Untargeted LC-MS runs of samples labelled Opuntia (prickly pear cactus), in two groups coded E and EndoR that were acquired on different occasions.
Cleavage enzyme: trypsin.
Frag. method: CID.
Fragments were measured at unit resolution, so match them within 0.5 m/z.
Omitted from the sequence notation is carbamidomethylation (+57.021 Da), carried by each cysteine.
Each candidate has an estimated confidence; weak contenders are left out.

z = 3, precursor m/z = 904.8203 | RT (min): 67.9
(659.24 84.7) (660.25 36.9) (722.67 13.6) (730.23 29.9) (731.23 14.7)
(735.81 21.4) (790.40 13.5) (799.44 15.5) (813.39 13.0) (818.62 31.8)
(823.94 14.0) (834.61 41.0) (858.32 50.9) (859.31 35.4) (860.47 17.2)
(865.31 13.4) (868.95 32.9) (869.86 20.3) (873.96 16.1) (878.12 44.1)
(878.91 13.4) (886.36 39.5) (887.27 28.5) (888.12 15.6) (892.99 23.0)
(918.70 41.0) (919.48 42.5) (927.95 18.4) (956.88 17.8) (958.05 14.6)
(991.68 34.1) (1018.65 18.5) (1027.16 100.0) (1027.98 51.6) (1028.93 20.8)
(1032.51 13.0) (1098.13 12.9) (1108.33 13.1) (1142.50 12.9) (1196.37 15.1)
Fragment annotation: 659.24 y6, 730.23 y7, 991.68 y18^2, 1027.16 y19^2, 878.12 b16^2, 722.67 y20^3 or b13^2, 927.95 b17^2 or y17^2
Top candidate: VVSNFIAQAIRDEPLTVQ(deam)APGTQTR
Assignment confidence: low, 40%
Other contenders: -
Measured neutral mass: 2711.439 Da